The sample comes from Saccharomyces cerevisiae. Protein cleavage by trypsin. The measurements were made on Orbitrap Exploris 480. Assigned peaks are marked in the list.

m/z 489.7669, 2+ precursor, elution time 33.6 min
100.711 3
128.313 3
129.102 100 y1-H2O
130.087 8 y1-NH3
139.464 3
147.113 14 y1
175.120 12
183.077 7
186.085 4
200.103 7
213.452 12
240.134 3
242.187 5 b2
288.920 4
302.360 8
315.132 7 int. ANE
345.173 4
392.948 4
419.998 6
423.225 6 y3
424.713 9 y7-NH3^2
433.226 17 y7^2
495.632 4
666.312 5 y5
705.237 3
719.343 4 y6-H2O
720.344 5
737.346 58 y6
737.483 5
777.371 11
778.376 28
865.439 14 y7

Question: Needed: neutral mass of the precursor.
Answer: 977.519 Da; that is (m/z − 1.00728) times 2.

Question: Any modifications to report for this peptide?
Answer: Negative.

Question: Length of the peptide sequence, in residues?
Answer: The peptide has 8 residues.

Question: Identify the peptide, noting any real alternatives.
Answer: IKANEFEK
Estimated confidence: confident

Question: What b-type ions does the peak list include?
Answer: b2.

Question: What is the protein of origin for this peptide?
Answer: Glutamyl-tRNA(Gln) amidotransferase subunit B, mitochondrial (PET112, P33893), residues 524 to 531.